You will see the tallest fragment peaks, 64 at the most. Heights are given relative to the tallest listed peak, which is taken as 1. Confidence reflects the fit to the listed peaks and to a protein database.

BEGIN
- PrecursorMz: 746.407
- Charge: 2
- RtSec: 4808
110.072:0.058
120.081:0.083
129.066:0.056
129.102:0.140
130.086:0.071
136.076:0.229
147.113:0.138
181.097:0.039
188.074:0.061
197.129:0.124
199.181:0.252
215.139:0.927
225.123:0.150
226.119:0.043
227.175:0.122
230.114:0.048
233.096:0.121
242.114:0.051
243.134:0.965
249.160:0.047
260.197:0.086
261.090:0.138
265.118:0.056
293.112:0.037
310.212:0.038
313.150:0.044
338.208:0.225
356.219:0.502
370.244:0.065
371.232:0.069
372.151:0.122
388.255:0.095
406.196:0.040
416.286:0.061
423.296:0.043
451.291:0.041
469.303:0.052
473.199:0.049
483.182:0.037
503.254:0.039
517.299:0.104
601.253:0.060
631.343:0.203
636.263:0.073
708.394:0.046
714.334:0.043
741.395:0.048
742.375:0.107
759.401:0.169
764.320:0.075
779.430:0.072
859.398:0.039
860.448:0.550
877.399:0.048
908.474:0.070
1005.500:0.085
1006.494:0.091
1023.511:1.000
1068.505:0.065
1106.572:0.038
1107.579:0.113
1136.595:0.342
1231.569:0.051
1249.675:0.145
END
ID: EILIYTQNEQIK (0.99)
Calculated mass: 1490.7981 Da
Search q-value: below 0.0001
Fragment matches: 147.11 is y1; 260.20 is y2; 388.26 is y3; 517.30 is y4; 631.34 is y5; 759.40 is y6; 860.45 is y7; 1023.51 is y8; 1136.60 is y9; 1249.68 is y10; 243.13 is b2; 356.22 is b3; 469.30 is b4; 129.10 is y1-H2O; 130.09 is y1-NH3; 370.24 is y3-H2O; 371.23 is y3-NH3; 741.40 is y6-H2O; 742.38 is y6-NH3; 1005.50 is y8-H2O; 503.25 is y8-H2O^2; 225.12 is b2-H2O; 338.21 is b3-H2O; 451.29 is b4-H2O; 215.14 is a2; 199.18 is int(IL-CO); 227.18 is int(IL); 230.11 is int(TQ); 265.12 is int(YT); 372.15 is int(QNE); 473.20 is int(TQNE); 136.08 is Y immonium; 1006.49 is y8-H2O isotope

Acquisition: Taxonomy: Helicobacter cinaedi CCUG 18818 = ATCC BAA-847. Sample details: strain: ATCC BAA-847. Protease used: trypsin. Measurements were performed with Q Exactive HF as the instrument.